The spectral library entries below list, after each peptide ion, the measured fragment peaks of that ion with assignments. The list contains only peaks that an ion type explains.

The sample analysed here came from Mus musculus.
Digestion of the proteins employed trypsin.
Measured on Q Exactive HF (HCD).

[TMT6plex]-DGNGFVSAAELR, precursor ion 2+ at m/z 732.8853
175.119=100 "y1"; 230.170=91 "tag ion"; 288.203=85 "y2"; 720.352=74 "b5"; 1120.575=45 "y11"
573.283=45 "b4"; 120.081=41 "F immonium"; 345.197=38 "b1"; 692.357=33 "a5"; 271.177=26 "y2-NH3"
906.452=24 "b7"; 158.092=21 "y1-NH3"; 888.441=19 "b7-H2O"; 819.420=16 "b6"; 977.488=14 "b8"
516.262=13 "b3"; 359.156=13 "int(SAAE)"; 201.087=12 "int(AE)"; 402.219=10 "b2"; 488.265=9 "a3"
791.423=7 "a6"; 745.421=6 "y7"; 646.352=5 "y6"; 1048.525=5 "b9"; 545.288=5 "a4"
1177.568=5 "b10"
Match confidence: 99%